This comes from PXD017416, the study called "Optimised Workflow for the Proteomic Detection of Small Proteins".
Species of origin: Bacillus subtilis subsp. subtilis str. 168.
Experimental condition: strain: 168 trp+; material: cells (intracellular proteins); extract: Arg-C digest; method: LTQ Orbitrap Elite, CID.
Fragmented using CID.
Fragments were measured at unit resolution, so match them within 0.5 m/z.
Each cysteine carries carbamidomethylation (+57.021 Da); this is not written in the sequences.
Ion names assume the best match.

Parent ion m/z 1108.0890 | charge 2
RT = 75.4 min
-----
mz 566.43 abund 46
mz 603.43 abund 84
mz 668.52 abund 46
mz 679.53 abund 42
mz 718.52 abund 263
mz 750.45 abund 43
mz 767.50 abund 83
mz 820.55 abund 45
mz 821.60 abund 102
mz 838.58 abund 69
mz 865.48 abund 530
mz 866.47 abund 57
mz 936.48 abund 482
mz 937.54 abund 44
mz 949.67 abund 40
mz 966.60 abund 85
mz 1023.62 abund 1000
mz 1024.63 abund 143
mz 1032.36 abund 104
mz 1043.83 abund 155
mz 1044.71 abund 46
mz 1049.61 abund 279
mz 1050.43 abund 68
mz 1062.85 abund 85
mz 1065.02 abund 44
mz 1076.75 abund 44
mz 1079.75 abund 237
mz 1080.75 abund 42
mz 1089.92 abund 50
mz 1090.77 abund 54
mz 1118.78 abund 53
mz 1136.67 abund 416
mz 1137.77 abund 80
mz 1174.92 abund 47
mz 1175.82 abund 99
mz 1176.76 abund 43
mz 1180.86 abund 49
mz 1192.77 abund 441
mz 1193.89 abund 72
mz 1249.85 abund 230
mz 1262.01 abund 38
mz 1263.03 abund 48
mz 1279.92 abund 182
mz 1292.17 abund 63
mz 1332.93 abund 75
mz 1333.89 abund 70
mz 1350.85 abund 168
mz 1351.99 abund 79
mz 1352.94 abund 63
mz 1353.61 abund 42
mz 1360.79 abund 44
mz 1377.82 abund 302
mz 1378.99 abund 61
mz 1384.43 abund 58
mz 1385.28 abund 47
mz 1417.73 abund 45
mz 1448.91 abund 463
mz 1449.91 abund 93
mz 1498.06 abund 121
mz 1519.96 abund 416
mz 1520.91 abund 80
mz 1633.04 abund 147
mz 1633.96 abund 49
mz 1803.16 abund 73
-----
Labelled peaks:
603.43	y5
718.52	y6 +D
865.48	y7 +F
936.48	y8 +A
1023.62	y9 +S
1136.67	y10 +L
1249.85	y11 +I
1377.82	y12 +Q
1448.91	y13 +A
1519.96	y14 +A
1633.04	y15 +L
1803.16	y17 +GL
767.50	b9
838.58	b10 +A
966.60	b11 +Q
1079.75	b12 +I
1192.77	b13 +L
1279.92	b14 +S
1350.85	b15 +A
1498.06	b16 +F
1118.78	y10-H2O
1360.79	y12-NH3
566.43	b7-NH3
679.53	b8-NH3
750.45	b9-NH3
820.55	b10-H2O
821.60	b10-NH3
949.67	b11-NH3
1062.85	b12-NH3
1174.92	b13-H2O
1175.82	b13-NH3
1262.01	b14-H2O
1263.03	b14-NH3
1332.93	b15-H2O
668.52	a8
866.47	y7 M+1
937.54	y8 M+1
1024.63	y9 M+1
1080.75	b12 M+1
1137.77	y10 M+1
1176.76	b13-NH3 M+1
1193.89	b13 M+1
1351.99	b15 M+1
1378.99	y12 M+1
1449.91	y13 M+1
1520.91	y14 M+1
1633.96	y15 M+1
Possible sequences: {"GAVNAGLLAAQILSAFDEDLAR": "near certain, 99%"}
Modifications: none
Formula: C97H159N27O32
Mass error: -0.5 ppm
Matched intensity: 85%
Protein match: N5-carboxyaminoimidazole ribonucleotide mutase (purE, P12044)
Position in protein: 120-141
Organism: Bacillus subtilis
Order not fixed by the main ion series: G1-A5, G6-L7, E18-R22